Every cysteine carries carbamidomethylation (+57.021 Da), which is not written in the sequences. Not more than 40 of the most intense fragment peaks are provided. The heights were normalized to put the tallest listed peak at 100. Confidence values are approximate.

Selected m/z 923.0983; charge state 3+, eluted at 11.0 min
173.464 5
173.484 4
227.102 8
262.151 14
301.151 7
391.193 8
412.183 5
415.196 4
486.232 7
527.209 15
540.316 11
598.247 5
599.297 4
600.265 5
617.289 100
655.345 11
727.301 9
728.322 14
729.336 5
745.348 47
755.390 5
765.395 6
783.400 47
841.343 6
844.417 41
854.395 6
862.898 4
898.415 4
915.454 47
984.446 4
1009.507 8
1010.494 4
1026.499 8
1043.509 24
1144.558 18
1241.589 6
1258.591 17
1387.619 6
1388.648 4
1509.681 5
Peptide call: PSLK(gg)DGAPEGQDAENTQAVQPEESR
ID confidence: 0.99
Alternative assignments: -
Modified residues: a diglycine remnant of ubiquitin on K4
Chemical formula: C112H179N35O47
Theoretical neutral mass: 2766.2693 Da
Matched intensity: 84%
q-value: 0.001
Observed mass: 2766.273 Da
Stretches of unproven order: P1-K4, G6-A7, P8-E14, P21-E22, S24-R25
Annotated peaks: int PE (227.10); y2 (262.15); int TQA (301.15); y3 (391.19); int PEGQ (412.18); int K(gg)DG (415.20); int K(gg)DGA (486.23); int PEGQD (527.21); b4 (540.32); int PEGQDA (598.25); y5-NH3 (600.27); y5 (617.29); b5 (655.35); y6-NH3 (728.32); y6 (745.35); b7-H2O (765.40); b7 (783.40); y7 (844.42); b16++ (862.90); y8 (915.45); y9 (1043.51); y10 (1144.56); y11 (1258.59); b14 (1509.68)

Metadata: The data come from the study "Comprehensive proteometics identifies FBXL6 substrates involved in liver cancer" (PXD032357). Sample from Mus musculus. Sample conditions: material: liver tissue; health: hepatocellular carcinoma. The enzyme used for digestion was trypsin. Mass spectrometer: Orbitrap Fusion. Fragmentation method: HCD.